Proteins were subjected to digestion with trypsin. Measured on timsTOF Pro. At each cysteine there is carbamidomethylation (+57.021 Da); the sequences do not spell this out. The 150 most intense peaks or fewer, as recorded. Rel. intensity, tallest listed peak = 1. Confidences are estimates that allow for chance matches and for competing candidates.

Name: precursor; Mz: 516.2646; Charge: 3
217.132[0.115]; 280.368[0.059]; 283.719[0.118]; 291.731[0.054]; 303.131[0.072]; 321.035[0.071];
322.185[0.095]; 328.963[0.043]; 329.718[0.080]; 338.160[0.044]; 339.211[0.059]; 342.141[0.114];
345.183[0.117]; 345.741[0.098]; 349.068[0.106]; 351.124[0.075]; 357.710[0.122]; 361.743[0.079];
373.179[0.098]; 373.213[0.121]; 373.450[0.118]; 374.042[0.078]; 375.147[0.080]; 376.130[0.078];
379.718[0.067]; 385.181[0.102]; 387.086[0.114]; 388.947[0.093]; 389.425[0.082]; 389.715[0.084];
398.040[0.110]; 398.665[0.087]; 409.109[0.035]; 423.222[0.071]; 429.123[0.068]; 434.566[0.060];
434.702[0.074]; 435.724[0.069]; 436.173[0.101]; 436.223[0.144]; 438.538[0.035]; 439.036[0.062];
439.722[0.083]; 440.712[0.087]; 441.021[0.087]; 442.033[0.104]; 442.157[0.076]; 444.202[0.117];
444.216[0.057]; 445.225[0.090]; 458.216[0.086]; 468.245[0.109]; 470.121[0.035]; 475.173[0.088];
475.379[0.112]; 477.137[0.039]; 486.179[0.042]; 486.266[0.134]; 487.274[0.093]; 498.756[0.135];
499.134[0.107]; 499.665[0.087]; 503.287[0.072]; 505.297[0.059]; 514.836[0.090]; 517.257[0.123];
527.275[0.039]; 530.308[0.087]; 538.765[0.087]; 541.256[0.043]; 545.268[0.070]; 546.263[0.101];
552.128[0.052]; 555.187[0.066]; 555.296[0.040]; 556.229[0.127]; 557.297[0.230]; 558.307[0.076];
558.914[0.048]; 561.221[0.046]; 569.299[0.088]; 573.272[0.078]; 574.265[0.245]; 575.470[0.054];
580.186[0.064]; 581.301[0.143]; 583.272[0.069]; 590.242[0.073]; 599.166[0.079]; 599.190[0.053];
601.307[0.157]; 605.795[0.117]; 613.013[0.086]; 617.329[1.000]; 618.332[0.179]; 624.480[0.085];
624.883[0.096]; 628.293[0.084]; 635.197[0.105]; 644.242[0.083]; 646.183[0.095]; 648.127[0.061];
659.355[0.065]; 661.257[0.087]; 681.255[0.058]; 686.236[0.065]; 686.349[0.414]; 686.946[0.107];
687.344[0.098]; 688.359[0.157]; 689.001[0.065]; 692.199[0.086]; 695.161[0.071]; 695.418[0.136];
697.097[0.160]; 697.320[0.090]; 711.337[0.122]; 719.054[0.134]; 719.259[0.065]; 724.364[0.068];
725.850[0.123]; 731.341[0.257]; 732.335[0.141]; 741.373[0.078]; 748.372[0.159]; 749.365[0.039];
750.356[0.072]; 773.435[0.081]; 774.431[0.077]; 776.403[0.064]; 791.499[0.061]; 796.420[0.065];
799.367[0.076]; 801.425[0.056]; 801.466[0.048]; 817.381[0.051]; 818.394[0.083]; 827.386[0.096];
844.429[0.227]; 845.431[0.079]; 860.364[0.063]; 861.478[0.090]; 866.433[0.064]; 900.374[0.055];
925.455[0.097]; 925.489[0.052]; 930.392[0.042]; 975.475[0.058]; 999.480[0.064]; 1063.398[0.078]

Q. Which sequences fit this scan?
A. LPQFAEIMNQISR
Match confidence: secure

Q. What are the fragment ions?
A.
ion	m/z
y5	617.329
b6	686.349
y6-NH3	731.341
b5	557.297
y7-NH3	844.429
y5 isotope	618.332
y6	748.372
b4	486.266
b4 isotope	487.274
y7-NH3 isotope	845.431
y4	503.287